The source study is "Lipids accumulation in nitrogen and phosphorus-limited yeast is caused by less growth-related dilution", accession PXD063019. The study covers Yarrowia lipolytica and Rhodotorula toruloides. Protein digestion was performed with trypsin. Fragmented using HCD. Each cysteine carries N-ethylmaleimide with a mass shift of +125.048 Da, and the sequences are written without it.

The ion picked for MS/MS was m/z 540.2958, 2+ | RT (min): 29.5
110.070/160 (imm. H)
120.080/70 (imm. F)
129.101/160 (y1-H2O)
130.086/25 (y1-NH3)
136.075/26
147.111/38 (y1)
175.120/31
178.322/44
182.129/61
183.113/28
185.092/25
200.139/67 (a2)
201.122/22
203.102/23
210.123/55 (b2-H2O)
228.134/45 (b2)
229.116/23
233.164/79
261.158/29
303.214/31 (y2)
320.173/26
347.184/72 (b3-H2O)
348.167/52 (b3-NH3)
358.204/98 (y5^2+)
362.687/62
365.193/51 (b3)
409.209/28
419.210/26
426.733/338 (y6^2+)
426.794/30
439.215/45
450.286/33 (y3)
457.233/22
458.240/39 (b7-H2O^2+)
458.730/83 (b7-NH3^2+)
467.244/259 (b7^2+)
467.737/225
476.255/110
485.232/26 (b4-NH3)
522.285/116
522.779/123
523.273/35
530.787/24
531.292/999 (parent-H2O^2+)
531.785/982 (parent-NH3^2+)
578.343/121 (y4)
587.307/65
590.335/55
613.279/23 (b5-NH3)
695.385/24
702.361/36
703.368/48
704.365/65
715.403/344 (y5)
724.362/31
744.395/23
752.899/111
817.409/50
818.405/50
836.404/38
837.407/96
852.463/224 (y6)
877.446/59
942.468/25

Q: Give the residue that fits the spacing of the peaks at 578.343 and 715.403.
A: The gap is 137.060, which matches histidine (H), residue mass 137.059.

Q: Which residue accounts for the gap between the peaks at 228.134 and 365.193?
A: Gap of 137.059 observed, consistent with residue mass 137.059 for histidine (H).

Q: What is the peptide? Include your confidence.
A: QVHHQFRK
Match probability: 99%